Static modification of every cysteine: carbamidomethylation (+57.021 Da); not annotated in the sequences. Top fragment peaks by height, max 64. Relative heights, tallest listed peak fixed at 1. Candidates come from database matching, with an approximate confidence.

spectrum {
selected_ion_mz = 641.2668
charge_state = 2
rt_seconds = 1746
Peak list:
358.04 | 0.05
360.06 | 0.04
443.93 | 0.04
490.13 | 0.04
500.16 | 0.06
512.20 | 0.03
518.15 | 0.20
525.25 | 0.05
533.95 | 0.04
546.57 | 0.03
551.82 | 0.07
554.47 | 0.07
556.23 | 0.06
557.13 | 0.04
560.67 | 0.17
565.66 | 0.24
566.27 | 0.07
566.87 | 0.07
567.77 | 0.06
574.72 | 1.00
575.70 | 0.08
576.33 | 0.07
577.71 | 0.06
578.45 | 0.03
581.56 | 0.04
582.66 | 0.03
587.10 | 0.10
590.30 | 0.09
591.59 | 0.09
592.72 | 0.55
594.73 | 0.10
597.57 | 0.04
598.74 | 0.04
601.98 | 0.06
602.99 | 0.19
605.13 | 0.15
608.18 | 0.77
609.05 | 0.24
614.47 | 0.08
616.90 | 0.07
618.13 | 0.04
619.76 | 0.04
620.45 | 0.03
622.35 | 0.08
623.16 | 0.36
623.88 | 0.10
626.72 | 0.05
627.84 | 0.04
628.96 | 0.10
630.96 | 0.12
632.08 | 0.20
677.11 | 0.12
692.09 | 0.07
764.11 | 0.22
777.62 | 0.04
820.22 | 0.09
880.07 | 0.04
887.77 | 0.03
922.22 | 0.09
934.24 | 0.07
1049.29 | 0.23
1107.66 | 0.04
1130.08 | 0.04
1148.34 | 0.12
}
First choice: VEMGTSSQNDVD
ID confidence: confident
PTMs: none
Theoretical neutral mass: 1280.5191 Da
From protein: Translocon-associated protein subunit alpha (Ssr1, Q9CY50)
Location: 241-252
Protein's organism: Mus musculus
Neutral mass: 1280.519 Da
Peptide ends: one end was not made by the enzyme
Order taken from the database: V1-M3, G4-T5
Assignments:
590.30 y5
677.11 y6
764.11 y7
922.22 y9
360.06 b3
518.15 b5
605.13 b6
692.09 b7
820.22 b8
934.24 b9
1049.29 b10
1148.34 b11
500.16 b5-H2O
587.10 b6-H2O
490.13 a5
632.08 parent-H2O++

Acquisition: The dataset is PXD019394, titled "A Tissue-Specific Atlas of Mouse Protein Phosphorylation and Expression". The specimen is from Mus musculus. The enzyme used for digestion was trypsin. The peptide ions were fragmented by CID; the mass spectrometer was LTQ Orbitrap. Expect fragment mass errors of up to 0.5 m/z.